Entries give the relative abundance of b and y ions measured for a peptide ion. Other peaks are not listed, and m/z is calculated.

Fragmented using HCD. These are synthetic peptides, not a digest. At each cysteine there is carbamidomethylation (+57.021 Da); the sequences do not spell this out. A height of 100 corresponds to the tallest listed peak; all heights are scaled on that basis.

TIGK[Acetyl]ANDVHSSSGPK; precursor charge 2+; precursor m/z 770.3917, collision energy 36
215.1390 = 41% <b2>
244.1656 = 20% <y2>
301.1870 = 10% <y3>
388.2191 = 32% <y4>
442.2660 = 7% <b4>
475.2511 = 23% <y5>
562.2831 = 63% <y6>
663.3259 = 30% <y13++>
699.3420 = 83% <y7>
798.4105 = 44% <y8>
913.4374 = 38% <y9>
1027.4803 = 56% <y10>
1098.5175 = 100% <y11>
1268.6229 = 7% <y12>
1325.6444 = 55% <y13>

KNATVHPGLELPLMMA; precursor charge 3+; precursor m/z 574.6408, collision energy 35
221.0954 = 75% <y2>
314.1823 = 2% <b3>
352.1359 = 6% <y3>
403.2194 = 3% <b8++>
459.7614 = 5% <b9++>
514.2984 = 3% <b5>
524.2827 = 41% <b10++>
562.2728 = 1% <y5>
580.8248 = 100% <b11++>
629.3511 = 53% <b12++>
651.3573 = 14% <b6>
685.8932 = 67% <b13++>
748.4100 = 2% <b7>
751.4134 = 16% <b14++>
805.4315 = 1% <b8>
918.5156 = 3% <b9>
1047.5582 = 3% <b10>
1160.6422 = 9% <b11>

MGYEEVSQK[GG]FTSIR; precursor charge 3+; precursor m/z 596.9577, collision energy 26
175.1190 = 9% <y1>
189.0692 = 17% <b2>
288.2030 = 4% <y2>
352.1326 = 10% <b3>
375.2350 = 16% <y3>
433.2481 = 13% <y6++>
476.2827 = 32% <y4>
481.1751 = 6% <b4>
497.2774 = 7% <y7++>
540.7935 = 26% <y8++>
583.7610 = 7% <b9++>
590.3276 = 14% <y9++>
610.2177 = 9% <b5>
623.3511 = 50% <y5>
654.8489 = 18% <y10++>
709.2861 = 10% <b6>
719.3702 = 29% <y11++>
796.3182 = 3% <b7>
800.9019 = 37% <y12++>
829.4127 = 100% <y13++>
865.4890 = 19% <y6>
924.3768 = 3% <b8>
993.5476 = 6% <y7>
1080.5796 = 21% <y8>
1166.5146 = 1% <b9>
1179.6481 = 5% <y9>
1308.6907 = 2% <y10>

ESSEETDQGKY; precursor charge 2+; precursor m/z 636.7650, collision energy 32
182.0812 = 53% <y1>
217.0819 = 93% <b2>
304.1139 = 8% <b3>
310.1761 = 32% <y2>
356.1690 = 2% <y6++>
367.1976 = 77% <y3>
420.6903 = 2% <y7++>
433.1565 = 10% <b4>
485.2116 = 2% <y8++>
495.2562 = 48% <y4>
528.7277 = 6% <y9++>
562.1991 = 8% <b5>
610.2831 = 49% <y5>
663.2468 = 2% <b6>
711.3308 = 100% <y6>
778.2737 = 3% <b7>
840.3734 = 86% <y7>
906.3323 = 1% <b8>
969.4160 = 29% <y8>
1056.4480 = 53% <y9>
1143.4800 = 12% <y10>

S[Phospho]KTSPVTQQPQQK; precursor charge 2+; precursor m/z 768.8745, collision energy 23
147.1128 = 6% <y1>
275.1714 = 11% <y2>
296.1006 = 17% <b2>
397.1483 = 16% <b3>
484.1803 = 58% <b4>
500.2827 = 88% <y4>
628.3413 = 30% <y5>
680.3015 = 28% <b6>
685.3754 = 40% <y12++>
695.8218 = 15% <b12++>
756.3999 = 19% <y6>
857.4476 = 52% <y7>
909.4077 = 22% <b8>
1037.4663 = 56% <b9>
1053.5687 = 100% <y9>
1140.6007 = 39% <y10>
1241.6484 = 46% <y11>